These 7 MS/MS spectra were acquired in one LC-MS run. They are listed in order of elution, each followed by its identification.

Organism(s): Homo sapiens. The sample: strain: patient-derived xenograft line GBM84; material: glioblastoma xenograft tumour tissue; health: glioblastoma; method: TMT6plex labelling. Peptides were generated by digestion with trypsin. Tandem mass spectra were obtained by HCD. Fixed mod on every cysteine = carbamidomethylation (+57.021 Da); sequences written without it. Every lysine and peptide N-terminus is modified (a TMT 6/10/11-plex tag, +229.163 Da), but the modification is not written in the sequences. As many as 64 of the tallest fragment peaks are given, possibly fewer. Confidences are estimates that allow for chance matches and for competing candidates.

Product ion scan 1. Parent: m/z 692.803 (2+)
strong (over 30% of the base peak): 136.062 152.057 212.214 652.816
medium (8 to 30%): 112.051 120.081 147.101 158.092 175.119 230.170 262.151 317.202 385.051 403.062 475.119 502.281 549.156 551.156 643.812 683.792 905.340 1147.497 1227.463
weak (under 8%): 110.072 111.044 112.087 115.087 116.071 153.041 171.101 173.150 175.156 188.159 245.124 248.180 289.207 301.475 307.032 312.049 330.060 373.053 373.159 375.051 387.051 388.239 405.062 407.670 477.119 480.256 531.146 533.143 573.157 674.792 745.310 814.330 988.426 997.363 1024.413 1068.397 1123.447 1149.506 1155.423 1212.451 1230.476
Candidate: SANY[Phospho]CFASR - 0.99
Share of listed intensity explained: 25% | Backbone bonds with an ion: 7 of 8 | Species: Homo sapiens | Residues the ladder does not order: F6-A7
Ions assigned: 112.087: R-NH3 immonium, 120.081: F immonium, 158.092: y1-NH3, 175.119: y1, 230.170: cleaved tag, 245.124: y2-NH3, 262.151: y2, 289.207: a1, 317.202: b1, 388.239: b2, 480.256: y4, 502.281: b3, 643.812: precursor-H3PO4²⁺, 683.792: precursor-H2O²⁺, 745.310: b4, 905.340: b5, 997.363: y7, 1068.397: y8, 1123.447: b7

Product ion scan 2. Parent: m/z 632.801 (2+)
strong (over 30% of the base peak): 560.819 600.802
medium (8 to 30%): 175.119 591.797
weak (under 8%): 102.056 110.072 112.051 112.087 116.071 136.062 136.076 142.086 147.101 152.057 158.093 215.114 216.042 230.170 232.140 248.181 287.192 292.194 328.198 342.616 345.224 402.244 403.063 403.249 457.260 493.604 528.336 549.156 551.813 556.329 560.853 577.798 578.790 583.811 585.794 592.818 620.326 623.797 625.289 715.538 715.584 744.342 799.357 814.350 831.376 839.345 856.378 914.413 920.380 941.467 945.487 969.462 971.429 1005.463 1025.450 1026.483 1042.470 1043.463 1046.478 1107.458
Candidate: GM[Oxidation]SVY[Phospho]GLGR - 0.90
Share of listed intensity explained: 53% | Backbone bonds with an ion: 8 of 8 | Species: Homo sapiens | Residues the ladder does not order: none
Ions assigned: 112.087: R-NH3 immonium, 136.076: Y immonium, 158.093: y1-NH3, 175.119: y1, 215.114: y2-NH3, 216.042: Y(ph) immonium, 230.170: cleaved tag, 232.140: y2, 287.192: b1, 328.198: y3-NH3, 345.224: y3, 402.244: y4, 457.260: b3-CH4SO, 556.329: b4-CH4SO, 583.811: precursor-H3PO4²⁺, 600.802: precursor-CH4SO²⁺, 620.326: b4, 623.797: precursor-H2O²⁺, 744.342: y6, 799.357: b5-CH4SO, 814.350: y7-NH3, 831.376: y7, 856.378: b6-CH4SO, 914.413: y8-CH4SO, 920.380: b6, 969.462: b7-CH4SO, 1026.483: b8-CH4SO

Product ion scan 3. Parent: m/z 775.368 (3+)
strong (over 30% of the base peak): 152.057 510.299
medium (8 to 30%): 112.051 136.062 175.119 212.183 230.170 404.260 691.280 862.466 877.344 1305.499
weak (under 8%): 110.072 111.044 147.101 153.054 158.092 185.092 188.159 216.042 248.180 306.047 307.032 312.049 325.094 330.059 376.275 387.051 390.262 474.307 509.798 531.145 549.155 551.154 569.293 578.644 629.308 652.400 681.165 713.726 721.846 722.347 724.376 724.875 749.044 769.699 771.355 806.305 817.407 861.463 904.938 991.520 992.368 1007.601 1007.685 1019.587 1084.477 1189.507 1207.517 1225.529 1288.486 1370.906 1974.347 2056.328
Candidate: GKYPDPSEDADSSY[Phospho]VR - 0.90
Share of listed intensity explained: 47% | Backbone bonds with an ion: 7 of 15 | Species: Homo sapiens | Residues the ladder does not order: G1-Y3, P4-D5, P6-E8, S12-V15
Ions assigned: 158.092: y1-NH3, 175.119: y1, 185.092: internal PS, 216.042: Y(ph) immonium, 230.170: cleaved tag, 404.260: b3²⁺, 510.299: b5²⁺, 691.280: y5, 724.376: b9²⁺, 724.875: b9²⁺ isotope, 806.305: y6, 817.407: b11²⁺, 877.344: y7, 992.368: y8, 1019.587: b5, 1305.499: y11

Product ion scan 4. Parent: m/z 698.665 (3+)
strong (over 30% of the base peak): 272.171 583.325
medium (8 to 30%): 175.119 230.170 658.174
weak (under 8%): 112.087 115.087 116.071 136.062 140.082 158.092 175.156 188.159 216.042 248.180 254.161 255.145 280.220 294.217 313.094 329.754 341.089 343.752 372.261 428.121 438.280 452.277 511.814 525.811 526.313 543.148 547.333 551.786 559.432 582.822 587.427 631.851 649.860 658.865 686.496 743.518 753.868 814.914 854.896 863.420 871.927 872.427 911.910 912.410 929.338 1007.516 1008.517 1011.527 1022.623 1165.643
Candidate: KVGCFDPY[Phospho]SDDPR - 0.98
Share of listed intensity explained: 79% | Backbone bonds with an ion: 9 of 12 | Species: Homo sapiens | Residues the ladder does not order: Y8-D11
Ions assigned: 112.087: R-NH3 immonium, 158.092: y1-NH3, 175.119: y1, 216.042: Y(ph) immonium, 230.170: cleaved tag, 254.161: y2-H2O, 255.145: y2-NH3, 272.171: y2, 294.217: b1²⁺, 313.094: internal PY[Phospho]-CO, 341.089: internal PY[Phospho], 343.752: b2²⁺, 372.261: b3²⁺, 428.121: internal PY[Phospho]S, 452.277: b4²⁺, 525.811: b5²⁺, 543.148: internal DPY[Phospho]S, 559.432: a1, 583.325: b6²⁺, 587.427: b1, 631.851: b7²⁺, 658.174: internal PY[Phospho]SDD, 686.496: b2, 743.518: b3, 911.910: b11²⁺, 929.338: y7, 1165.643: b6

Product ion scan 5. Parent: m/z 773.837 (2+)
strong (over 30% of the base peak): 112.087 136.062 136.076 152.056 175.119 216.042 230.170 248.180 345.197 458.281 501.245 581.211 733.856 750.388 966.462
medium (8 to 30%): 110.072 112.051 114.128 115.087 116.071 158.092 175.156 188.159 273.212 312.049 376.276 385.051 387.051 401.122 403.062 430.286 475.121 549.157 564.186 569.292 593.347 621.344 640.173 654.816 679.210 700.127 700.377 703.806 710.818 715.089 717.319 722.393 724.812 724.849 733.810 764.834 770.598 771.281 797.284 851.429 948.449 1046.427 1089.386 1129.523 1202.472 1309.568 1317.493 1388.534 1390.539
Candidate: DIYETDYY[Phospho]R - 0.99
Share of listed intensity explained: 58% | Backbone bonds with an ion: 8 of 8 | Residues the ladder does not order: none
Ions assigned: 112.087: R-NH3 immonium, 136.076: Y immonium, 158.092: y1-NH3, 175.119: y1, 216.042: Y(ph) immonium, 230.170: cleaved tag, 345.197: b1, 401.122: y2-NH3, 430.286: a2, 458.281: b2, 564.186: y3-NH3, 581.211: y3, 593.347: a3, 621.344: b3, 679.210: y4-NH3, 722.393: a4, 724.849: precursor-H3PO4²⁺, 750.388: b4, 764.834: precursor-H2O²⁺, 797.284: y5, 851.429: b5, 948.449: b6-H2O, 966.462: b6, 1089.386: y7, 1129.523: b7, 1202.472: y8

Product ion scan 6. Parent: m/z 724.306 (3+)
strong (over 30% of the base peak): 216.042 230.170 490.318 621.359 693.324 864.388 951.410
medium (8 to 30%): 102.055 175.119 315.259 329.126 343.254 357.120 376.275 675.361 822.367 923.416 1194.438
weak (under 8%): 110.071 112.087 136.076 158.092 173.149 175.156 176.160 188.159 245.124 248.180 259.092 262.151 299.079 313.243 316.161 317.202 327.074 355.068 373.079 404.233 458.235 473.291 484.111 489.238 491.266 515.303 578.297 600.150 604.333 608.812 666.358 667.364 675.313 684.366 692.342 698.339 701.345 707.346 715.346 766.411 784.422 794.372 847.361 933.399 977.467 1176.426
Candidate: SSSSDEEY[Phospho]IY[Phospho]MNK - 0.99
Share of listed intensity explained: 76% | Backbone bonds with an ion: 12 of 12 | Species: Homo sapiens | Residues the ladder does not order: none
Ions assigned: 102.055: E immonium, 136.076: Y immonium, 216.042: Y(ph) immonium, 230.170: cleaved tag, 259.092: internal EE, 317.202: b1, 329.126: internal Y[Phospho]I-CO, 355.068: internal EY[Phospho]-H2O, 357.120: internal Y[Phospho]I, 373.079: internal EY[Phospho], 376.275: y1, 404.233: b2, 473.291: y2-NH3, 489.238: y5²⁺, 490.318: y2, 491.266: b3, 578.297: b4, 600.150: internal Y[Phospho]IY[Phospho], 604.333: y3-NH3, 621.359: y3, 675.313: b5-H2O, 693.324: b5, 794.372: a6, 822.367: b6, 847.361: y4-NH3, 864.388: y4, 923.416: a7, 933.399: b7-H2O, 951.410: b7, 977.467: y5, 1176.426: b8-H2O, 1194.438: b8

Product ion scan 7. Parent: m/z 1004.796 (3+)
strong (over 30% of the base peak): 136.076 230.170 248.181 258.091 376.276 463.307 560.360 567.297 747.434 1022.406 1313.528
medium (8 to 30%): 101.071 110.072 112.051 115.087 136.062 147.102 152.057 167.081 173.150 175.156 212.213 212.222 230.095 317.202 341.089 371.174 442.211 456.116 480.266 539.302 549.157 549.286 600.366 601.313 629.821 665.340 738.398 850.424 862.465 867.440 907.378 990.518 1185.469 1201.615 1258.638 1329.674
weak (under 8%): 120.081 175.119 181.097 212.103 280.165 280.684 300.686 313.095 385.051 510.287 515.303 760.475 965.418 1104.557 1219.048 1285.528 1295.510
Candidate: SYSPY[Phospho]DYQPCLAGPNQDFHSK - 0.99
Share of listed intensity explained: 67% | Backbone bonds with an ion: 17 of 20 | Species: Homo sapiens | Residues the ladder does not order: P4-Y5, P9-L11
Ions assigned: 101.071: Q immonium, 110.072: H immonium, 120.081: F immonium, 136.076: Y immonium, 212.103: internal PN, 230.095: internal PC-CO, 230.170: cleaved tag, 258.091: internal PC, 300.686: y3²⁺, 313.095: internal PY[Phospho]-CO, 317.202: b1, 341.089: internal PY[Phospho], 371.174: internal PCL, 376.276: y1, 442.211: internal PCLA, 456.116: internal PY[Phospho]D, 463.307: y2, 480.266: b2, 539.302: a3, 549.286: b3-H2O, 567.297: b3, 600.366: y3, 601.313: y8²⁺, 629.821: y9²⁺, 665.340: y10²⁺, 747.434: y4, 850.424: y13²⁺, 862.465: y5, 907.378: b5, 990.518: y6, 1022.406: b6, 1104.557: y7, 1185.469: b7, 1201.615: y8, 1258.638: y9, 1285.528: a8, 1295.510: b8-H2O, 1313.528: b8, 1329.674: y10